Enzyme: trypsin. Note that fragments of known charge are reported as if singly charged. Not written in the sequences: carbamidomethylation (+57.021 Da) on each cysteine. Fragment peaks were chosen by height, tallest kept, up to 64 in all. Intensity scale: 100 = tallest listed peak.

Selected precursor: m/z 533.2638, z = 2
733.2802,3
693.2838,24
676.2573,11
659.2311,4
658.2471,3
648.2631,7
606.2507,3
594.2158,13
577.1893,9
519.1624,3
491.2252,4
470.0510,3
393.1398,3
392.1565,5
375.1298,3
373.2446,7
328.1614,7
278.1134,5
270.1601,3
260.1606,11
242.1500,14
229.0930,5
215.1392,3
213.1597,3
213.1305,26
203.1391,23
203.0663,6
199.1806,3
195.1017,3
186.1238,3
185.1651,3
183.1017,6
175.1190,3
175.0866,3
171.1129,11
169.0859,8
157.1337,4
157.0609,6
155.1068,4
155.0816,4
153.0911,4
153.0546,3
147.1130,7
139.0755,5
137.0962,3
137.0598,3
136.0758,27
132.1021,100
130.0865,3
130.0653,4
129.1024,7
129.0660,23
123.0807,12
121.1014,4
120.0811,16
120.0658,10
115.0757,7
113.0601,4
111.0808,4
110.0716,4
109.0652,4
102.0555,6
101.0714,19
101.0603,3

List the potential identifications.
SDYNNVIGAL
Match probability: 99%

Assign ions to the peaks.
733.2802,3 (?)
693.2838,24 (b6+)
676.2573,11 (b6-NH3+)
659.2311,4 (?)
658.2471,3 (?)
648.2631,7 (?)
606.2507,3 (?)
594.2158,13 (b5+)
577.1893,9 (b5-NH3+)
519.1624,3 (?)
491.2252,4 (int. YNNV)
470.0510,3 (?)
393.1398,3 (int. DYN)
392.1565,5 (int. YNN)
375.1298,3 (?)
373.2446,7 (y4+)
328.1614,7 (int. NNV)
278.1134,5 (int. YN)
270.1601,3 (?)
260.1606,11 (y3+)
242.1500,14 (y3-H2O+)
229.0930,5 (int. NN)
215.1392,3 (?)
213.1597,3 (int. VI)
213.1305,26 (?)
203.1391,23 (y2+)
203.0663,6 (b2+)
199.1806,3 (?)
195.1017,3 (?)
186.1238,3 (?)
185.1651,3 (int. VI-CO)
183.1017,6 (?)
175.1190,3 (?)
175.0866,3 (?)
171.1129,11 (int. IG)
169.0859,8 (?)
157.1337,4 (?)
157.0609,6 (?)
155.1068,4 (?)
155.0816,4 (?)
153.0911,4 (?)
153.0546,3 (?)
147.1130,7 (?)
139.0755,5 (?)
137.0962,3 (?)
137.0598,3 (?)
136.0758,27 (immonium Y)
132.1021,100 (y1+)
130.0865,3 (?)
130.0653,4 (?)
129.1024,7 (?)
129.0660,23 (int. GA)
123.0807,12 (?)
121.1014,4 (?)
120.0811,16 (?)
120.0658,10 (?)
115.0757,7 (?)
113.0601,4 (?)
111.0808,4 (?)
110.0716,4 (?)
109.0652,4 (?)
102.0555,6 (?)
101.0714,19 (int. GA-CO)
101.0603,3 (?)

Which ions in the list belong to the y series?
y1, y2, y3 and y4.

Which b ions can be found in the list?
b2, b5 and b6.

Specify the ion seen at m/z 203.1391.
Peak m/z 203.1391 -> y2+: the last 2 residues (AL), charge 1+.